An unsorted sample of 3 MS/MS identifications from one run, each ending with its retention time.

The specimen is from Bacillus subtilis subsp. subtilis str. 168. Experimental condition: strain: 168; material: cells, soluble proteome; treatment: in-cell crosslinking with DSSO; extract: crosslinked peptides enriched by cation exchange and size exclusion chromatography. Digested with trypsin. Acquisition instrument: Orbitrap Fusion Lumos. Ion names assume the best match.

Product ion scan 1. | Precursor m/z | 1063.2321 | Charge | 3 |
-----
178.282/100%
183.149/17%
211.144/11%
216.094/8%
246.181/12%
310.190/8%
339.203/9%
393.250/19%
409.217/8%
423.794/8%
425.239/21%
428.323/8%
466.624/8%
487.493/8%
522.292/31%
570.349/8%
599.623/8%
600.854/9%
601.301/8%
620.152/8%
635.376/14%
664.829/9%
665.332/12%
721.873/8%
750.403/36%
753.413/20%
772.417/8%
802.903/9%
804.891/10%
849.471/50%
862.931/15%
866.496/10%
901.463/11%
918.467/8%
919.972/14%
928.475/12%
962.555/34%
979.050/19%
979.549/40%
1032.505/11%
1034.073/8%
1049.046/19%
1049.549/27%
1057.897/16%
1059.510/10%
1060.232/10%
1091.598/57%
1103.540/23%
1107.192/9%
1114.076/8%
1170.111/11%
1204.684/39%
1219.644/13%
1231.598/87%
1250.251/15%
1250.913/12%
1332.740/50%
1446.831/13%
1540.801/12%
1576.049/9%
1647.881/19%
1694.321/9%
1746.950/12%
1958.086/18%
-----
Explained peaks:
1231.598,b11
1091.598,y9
849.471,y7
1332.740,y11
979.549,y17++ isotope
1204.684,y10
750.403,y6
962.555,y8
522.292,y4
1049.549,b19++ isotope
1103.540,b10
425.239,y7++
393.250,y3
1647.881,y14
979.050,y17++
1049.046,b19++
862.931,b16-H2O++
635.376,y5
1219.644,b22++
1540.801,b14
928.475,b17++
665.332,b12++ isotope
1746.950,y15
246.181,y2
211.144,b2-NH3
1032.505,b9
901.463,b8
1170.111,b21++
339.203,internal-QPI
664.829,b12++
772.417,b7
1034.073,y18-H2O++
Putative peptide: KVTDTVQEMAQPIVDSLQLELVDIEFVK (firm, 99%)
Elution time: 96.0 minutes

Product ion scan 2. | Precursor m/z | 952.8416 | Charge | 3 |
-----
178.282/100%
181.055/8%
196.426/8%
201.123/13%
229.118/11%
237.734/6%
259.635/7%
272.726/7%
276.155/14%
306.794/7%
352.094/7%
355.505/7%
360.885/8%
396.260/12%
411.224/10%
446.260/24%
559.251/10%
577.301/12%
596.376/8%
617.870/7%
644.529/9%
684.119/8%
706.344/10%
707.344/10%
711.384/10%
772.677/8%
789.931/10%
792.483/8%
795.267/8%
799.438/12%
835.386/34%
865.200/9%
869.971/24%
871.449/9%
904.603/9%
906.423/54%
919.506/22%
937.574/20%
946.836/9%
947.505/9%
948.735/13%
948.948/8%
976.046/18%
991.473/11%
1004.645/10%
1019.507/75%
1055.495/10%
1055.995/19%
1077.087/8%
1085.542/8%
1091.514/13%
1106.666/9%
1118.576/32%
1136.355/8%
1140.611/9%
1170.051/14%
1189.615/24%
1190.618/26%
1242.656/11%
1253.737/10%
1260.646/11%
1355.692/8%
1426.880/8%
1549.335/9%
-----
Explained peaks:
1019.507,y9
906.423,y8
835.386,y7
1118.576,y10
1190.618,y11 isotope
869.971,b17++
1189.615,y11
446.260,y4
919.506,b18++
937.574,b9
976.046,b19++
276.155,y2
201.123,a2
577.301,y5
396.260,internal-LKPG
229.118,b2
1260.646,y12
559.251,internal-PAFQD
411.224,b4-H2O
789.931,b15-H2O++
706.344,y6
1140.611,b22++
946.836,precursor-H2O+++
1355.692,b26++
1085.542,y21-NH3++
Putative peptide: IDLSLKPGLPAFQDTAAVLAEEMAVEK (firm, 99%)
Elution time: 82.1 minutes

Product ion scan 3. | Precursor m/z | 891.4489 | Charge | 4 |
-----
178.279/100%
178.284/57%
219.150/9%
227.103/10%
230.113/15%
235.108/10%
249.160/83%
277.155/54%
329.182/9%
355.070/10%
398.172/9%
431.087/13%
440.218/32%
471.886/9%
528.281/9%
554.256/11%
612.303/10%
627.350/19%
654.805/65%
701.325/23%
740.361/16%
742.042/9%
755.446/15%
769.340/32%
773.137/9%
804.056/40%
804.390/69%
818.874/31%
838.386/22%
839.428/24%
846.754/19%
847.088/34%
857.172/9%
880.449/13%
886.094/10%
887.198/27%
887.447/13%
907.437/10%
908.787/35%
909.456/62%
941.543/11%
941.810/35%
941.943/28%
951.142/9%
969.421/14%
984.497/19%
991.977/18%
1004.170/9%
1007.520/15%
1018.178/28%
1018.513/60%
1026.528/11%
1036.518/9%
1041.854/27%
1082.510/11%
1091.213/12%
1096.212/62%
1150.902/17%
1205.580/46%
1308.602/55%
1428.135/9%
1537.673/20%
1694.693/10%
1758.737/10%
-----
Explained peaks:
249.160,a2
804.390,y20+++ isotope
654.805,y10++
1096.212,y28+++
1018.513,y26+++ isotope
1308.602,y10
277.155,b2
1205.580,y20++
804.056,y20+++
908.787,y23+++
941.810,y24+++
847.088,y21+++ isotope
769.340,y12++
440.218,b3
818.874,y13++
1018.178,y26+++
941.943,y15++
887.198,precursor-NH3++++
1041.854,y27+++
839.428,b7
701.325,y5
838.386,y6
1537.673,y12
627.350,internal-PPSFVV
846.754,y21+++
984.497,y25+++
740.361,b6
230.113,internal-TQ
1007.520,b9-H2O
969.421,y7
887.447,precursor-NH3++++ isotope
554.256,y4
1082.510,y8
612.303,b5
235.108,internal-YA
227.103,internal-PE
329.182,internal-TQV
528.281,internal-PPSFV
398.172,internal-YYA
Putative peptide: IYYATQVSVKPPSFVVFVNDPELMHFSYER (firm, 99%)
Elution time: 70.5 minutes